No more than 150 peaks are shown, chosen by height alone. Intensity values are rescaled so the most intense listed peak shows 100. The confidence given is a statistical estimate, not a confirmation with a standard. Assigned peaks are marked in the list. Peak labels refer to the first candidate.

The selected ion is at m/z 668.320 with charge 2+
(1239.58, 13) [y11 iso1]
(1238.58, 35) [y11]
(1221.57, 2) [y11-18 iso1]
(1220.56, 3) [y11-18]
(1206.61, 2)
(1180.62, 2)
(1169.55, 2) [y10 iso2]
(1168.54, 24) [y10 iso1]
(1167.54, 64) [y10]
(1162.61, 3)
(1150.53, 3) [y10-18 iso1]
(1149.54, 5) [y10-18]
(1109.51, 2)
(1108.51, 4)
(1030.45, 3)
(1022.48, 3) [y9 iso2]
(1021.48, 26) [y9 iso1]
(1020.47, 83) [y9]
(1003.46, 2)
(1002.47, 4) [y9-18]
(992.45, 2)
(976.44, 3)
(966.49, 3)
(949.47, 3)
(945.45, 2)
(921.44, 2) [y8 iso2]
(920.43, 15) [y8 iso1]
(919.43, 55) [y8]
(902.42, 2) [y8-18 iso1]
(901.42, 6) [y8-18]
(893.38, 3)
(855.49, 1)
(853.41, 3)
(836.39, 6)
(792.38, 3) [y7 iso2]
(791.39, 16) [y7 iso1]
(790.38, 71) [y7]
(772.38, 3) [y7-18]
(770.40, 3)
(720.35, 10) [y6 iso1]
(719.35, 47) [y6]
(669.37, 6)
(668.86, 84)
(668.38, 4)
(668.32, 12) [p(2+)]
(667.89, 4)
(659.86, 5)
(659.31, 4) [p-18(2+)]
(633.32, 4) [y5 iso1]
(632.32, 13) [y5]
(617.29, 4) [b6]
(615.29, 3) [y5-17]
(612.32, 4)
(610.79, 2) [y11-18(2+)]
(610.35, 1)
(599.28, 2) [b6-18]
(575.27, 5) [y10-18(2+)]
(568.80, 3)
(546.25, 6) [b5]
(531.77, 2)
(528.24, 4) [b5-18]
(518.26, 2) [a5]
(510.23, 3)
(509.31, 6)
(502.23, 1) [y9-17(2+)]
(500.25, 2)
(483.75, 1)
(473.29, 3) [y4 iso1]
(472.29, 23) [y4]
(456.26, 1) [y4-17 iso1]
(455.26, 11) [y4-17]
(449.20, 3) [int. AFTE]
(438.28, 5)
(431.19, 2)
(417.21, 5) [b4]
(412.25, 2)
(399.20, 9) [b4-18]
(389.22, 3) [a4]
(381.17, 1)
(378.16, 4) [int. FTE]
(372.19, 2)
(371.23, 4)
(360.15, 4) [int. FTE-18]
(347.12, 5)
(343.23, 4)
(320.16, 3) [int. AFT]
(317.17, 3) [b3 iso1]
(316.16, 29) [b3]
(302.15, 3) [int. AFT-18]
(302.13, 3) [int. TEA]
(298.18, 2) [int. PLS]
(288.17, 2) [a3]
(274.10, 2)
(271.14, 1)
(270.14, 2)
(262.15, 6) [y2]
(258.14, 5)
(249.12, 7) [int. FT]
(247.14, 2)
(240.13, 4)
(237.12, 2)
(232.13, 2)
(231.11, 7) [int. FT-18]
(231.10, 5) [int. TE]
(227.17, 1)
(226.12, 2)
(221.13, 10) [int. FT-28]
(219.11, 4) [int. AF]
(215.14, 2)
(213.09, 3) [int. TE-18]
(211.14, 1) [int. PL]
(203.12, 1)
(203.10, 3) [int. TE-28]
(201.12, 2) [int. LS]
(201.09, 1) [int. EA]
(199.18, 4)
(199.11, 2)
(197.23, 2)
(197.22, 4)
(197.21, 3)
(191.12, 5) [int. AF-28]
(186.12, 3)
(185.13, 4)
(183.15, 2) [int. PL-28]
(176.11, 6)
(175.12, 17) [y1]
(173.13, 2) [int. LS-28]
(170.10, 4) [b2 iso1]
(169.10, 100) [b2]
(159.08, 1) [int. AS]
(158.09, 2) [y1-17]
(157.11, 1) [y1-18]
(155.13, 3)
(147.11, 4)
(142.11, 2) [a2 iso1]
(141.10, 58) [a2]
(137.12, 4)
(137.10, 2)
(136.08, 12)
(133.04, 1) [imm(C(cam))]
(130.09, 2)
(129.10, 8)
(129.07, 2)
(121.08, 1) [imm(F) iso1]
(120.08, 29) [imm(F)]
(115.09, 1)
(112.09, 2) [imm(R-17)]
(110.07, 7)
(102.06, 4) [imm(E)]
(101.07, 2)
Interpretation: PAFTEASC[+57.0215]PLSR
Est. probability: 0.99
Other possibilities: n/a
Mods: carbamidomethylation on C8
Calculated monoisotopic mass: 1334.6289 Da
Backbone bonds with an ion: 10 of 11
Source protein: Phosphatidylinositol 3,4,5-trisphosphate 5-phosphatase 2 (INPPL1, O15357)
Species: Homo sapiens

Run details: This one is from Homo sapiens. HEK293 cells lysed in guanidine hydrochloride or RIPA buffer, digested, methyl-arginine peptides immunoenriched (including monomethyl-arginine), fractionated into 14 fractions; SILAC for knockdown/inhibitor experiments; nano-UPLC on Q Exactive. Conditions of this sample: strain: HEK293; material: cells; extract: total proteome; method: SILAC labelling; fraction: 05. enzyme=trypsin. Method used for fragmentation: HCD.